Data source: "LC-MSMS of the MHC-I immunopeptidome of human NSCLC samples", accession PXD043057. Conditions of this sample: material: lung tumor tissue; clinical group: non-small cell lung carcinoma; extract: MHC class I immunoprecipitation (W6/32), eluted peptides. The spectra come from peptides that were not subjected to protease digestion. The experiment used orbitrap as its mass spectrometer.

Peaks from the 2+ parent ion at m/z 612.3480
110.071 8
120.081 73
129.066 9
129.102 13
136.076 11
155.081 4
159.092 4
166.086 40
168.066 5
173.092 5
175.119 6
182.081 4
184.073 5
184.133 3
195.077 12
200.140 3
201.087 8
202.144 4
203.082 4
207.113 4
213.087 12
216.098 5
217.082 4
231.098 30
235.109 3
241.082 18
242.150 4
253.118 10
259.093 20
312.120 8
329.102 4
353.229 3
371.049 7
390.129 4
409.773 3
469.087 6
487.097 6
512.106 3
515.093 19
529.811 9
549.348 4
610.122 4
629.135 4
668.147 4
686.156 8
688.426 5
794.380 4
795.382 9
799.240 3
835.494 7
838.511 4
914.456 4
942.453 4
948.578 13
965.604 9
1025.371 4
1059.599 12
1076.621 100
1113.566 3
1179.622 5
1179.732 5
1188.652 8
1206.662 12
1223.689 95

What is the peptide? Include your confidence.
EEIFRKVRF (prob. 0.98)

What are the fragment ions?
ion	m/z
y1	166.09
y4	549.35
y5^2	353.23
y7	965.60
b2	259.09
b8^2	529.81
y5-17	688.43
y6-17	835.49
y7-17	948.58
b2-18	241.08
a2	231.10
parent	1223.69
imm(F)	120.08

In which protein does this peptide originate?
Caspase-1 (CASP1, P29466), residues 367 to 375.

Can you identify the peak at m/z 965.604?
The ion y7 gives the peak at m/z 965.604; it corresponds to the last 7 residues (IFRKVRF), charge 1+.